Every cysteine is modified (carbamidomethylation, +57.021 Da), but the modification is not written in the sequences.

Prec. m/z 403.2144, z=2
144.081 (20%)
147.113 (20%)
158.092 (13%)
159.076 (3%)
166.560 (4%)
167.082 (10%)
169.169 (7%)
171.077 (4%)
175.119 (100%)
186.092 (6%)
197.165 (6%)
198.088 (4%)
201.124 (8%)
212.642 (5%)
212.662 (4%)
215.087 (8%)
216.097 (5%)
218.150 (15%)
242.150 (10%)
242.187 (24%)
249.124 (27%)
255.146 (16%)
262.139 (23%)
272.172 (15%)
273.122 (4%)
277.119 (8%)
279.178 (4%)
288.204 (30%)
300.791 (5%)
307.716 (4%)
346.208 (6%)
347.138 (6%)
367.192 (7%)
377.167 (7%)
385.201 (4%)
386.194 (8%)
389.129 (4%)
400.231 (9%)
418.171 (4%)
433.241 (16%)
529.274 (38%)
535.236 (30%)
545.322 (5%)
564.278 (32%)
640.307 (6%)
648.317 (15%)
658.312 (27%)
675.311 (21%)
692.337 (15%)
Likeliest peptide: IQMSQAK
ID confidence: very strong
Could also be: none
Mods: none
Chemical formula: C33H60N10O11S
Calculated monoisotopic mass: 804.4164 Da
Precursor error: -2.6 ppm
Share of listed intensity explained: 22%
Bond coverage: 6 of 6
Stretches of unproven order: none
Ions assigned: y1 = 147.113, y2-NH3 = 201.124, y2 = 218.150, b2 = 242.150, y3 = 346.208, int(QMS) = 347.138, y4 = 433.241, y5 = 564.278, y6-NH3 = 675.311, y6 = 692.337

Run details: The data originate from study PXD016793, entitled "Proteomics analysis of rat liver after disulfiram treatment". Origin (species): Rattus norvegicus. The digest was prepared with trypsin. The instrument was Q Exactive, and the fragmentation method was HCD.